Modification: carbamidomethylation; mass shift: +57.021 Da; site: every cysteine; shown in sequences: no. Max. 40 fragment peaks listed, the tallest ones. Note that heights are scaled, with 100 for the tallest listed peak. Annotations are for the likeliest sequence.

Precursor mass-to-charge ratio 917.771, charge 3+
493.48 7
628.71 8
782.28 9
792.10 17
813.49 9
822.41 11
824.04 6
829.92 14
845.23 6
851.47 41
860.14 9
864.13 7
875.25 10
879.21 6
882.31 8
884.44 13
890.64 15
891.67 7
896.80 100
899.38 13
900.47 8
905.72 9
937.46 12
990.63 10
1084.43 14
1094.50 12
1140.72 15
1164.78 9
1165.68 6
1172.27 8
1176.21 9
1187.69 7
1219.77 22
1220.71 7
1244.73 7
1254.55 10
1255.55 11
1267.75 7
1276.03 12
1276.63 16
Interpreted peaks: y7 (822.41) | y8 +D (937.46) | y9 +M(+15.99) (1084.43) | y11 +GL (1254.55) | y17++ (990.63) | y20++ +NAD (1140.72) | y21++ +A (1176.21) | y22++ +S (1219.77) | y23++ +L (1276.03) | y23+++ (851.47) | y24+++ +V (884.44) | b12 (1255.55) | b12++ (628.71) | b17-NH3++ or b17-H2O++ (899.38)
Putative IDs:
* TVLSANADHM(+15.99)AQIEGLM(+15.99)DDVDFKAK (0.99)
Elemental formula: C116H187N31O42S2; Share of listed intensity explained: 38%; Bonds covered: 11 of 24; Protein: Hypoxia up-regulated protein 1 (HYOU1, A0A9L0R567); Location: 327-351; Measured neutral mass: 2750.291 Da; Stretches of unproven order: N6-D8, H9-Q12, I13-E14, G15-L16, D19-K25

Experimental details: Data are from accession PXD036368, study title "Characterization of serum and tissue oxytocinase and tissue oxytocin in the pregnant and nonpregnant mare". Sample origin: Equus caballus. Cleavage enzyme: trypsin. Analysis was carried out on Orbitrap Fusion. Fragment m/z values are accurate only to about 0.5.